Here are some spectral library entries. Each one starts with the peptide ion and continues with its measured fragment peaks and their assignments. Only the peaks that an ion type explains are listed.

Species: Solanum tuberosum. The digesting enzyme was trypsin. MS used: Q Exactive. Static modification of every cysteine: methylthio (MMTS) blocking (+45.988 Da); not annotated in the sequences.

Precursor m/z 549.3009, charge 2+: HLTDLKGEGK
* 129.102 -> 100 y_1-18
* 110.072 -> 83 immonium H
* 223.156 -> 45 a_2
* 251.150 -> 43 b_2
* 847.452 -> 24 y_8
* 147.111 -> 20 y_1
* 204.135 -> 17 y_2
* 390.199 -> 15 y_4
* 960.537 -> 9 y_9
* 540.299 -> 9 p-18^2
* 631.385 -> 8 y_6
* 467.225 -> 7 b_4
* 330.163 -> 6 int(LTD)
* 518.297 -> 5 y_5
* 315.166 -> 5 y_3-18
Confidence in the match: 99%

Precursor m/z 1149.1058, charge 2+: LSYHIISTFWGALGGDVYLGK
* 501.247 -> 100 b_4
* 110.073 -> 97 immonium H
* 614.331 -> 85 b_5
* 136.077 -> 58 immonium Y
* 129.100 -> 51 y_1-18
* 473.252 -> 50 a_4
* 586.336 -> 39 a_5
* 120.082 -> 39 immonium F
* 317.218 -> 37 y_3
* 480.281 -> 35 y_4
* 727.417 -> 30 b_6
* 147.111 -> 28 y_1
* 808.419 -> 25 y_8
* 159.092 -> 24 immonium W
* 185.128 -> 23 int(AL)
* 187.107 -> 21 y_2-17
* 1049.564 -> 20 y_11
* 579.347 -> 20 y_5
* 921.506 -> 12 y_9
* 1235.637 -> 12 y_12
* 1570.800 -> 12 y_15
* 228.134 -> 12 int(LGG)
* 751.398 -> 10 y_7
* 1044.555 -> 10 b_9-18
* 1683.865 -> 10 y_16
Confidence in the match: 99%

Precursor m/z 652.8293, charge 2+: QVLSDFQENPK
* 200.140 -> 100 a_2
* 964.438 -> 58 y_8
* 228.135 -> 56 b_2
* 1077.523 -> 50 y_9
* 210.123 -> 41 b_2-18
* 762.377 -> 33 y_6
* 358.209 -> 27 y_3
* 147.113 -> 26 y_1
* 877.405 -> 25 y_7
* 120.082 -> 22 immonium F
* 487.250 -> 20 y_4
* 643.822 -> 16 p-18^2
* 615.310 -> 15 y_5
* 211.107 -> 15 b_2-17
* 525.268 -> 14 b_5-18
* 372.152 -> 13 int(QEN)
* 276.135 -> 12 int(FQ)
* 1043.480 -> 10 b_9-18
* 598.286 -> 9 y_5-17
Confidence in the match: 99%

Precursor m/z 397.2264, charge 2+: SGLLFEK
* 120.082 -> 100 immonium F
* 129.101 -> 33 y_1-18
* 258.145 -> 26 b_3
* 147.114 -> 25 y_1
* 423.224 -> 24 y_3
* 536.309 -> 22 y_4
* 276.153 -> 16 y_2
* 117.067 -> 14 a_2
* 145.062 -> 13 b_2
* 143.118 -> 9 int(GL-28)
* 261.160 -> 8 int(LF)
* 706.413 -> 7 y_6
* 240.135 -> 7 b_3-18
* 649.392 -> 6 y_5
* 171.113 -> 5 int(GL)
* 284.197 -> 4 int(GLL)
* 102.057 -> 4 immonium E
* 390.203 -> 2 int(LFE)
Confidence in the match: 99%

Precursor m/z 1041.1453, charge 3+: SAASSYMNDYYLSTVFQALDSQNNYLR
* 136.077 -> 100 immonium Y
* 120.082 -> 93 immonium F
* 1009.469 -> 89 y_8
* 894.443 -> 87 y_7
* 159.079 -> 61 b_2
* 175.119 -> 59 y_1
* 276.135 -> 57 int(FQ)
* 1122.555 -> 56 y_9
* 1193.592 -> 52 y_10
* 230.110 -> 41 b_3
* 679.350 -> 39 y_5
* 288.198 -> 39 y_2
* 347.170 -> 29 int(FQA)
* 451.264 -> 26 y_3
* 807.412 -> 24 y_6
* 131.082 -> 24 a_2
* 1468.714 -> 23 y_12
* 565.307 -> 22 y_4
* 229.116 -> 18 int(LD)
* 157.110 -> 18 y_1-18
* 1321.649 -> 18 y_11
* 386.170 -> 15 b_5-18
* 317.147 -> 15 b_4
* 1253.472 -> 15 b_11
* 549.228 -> 14 b_6-18
* 1090.410 -> 13 b_10
* 991.452 -> 11 y_8-18
Confidence in the match: 99%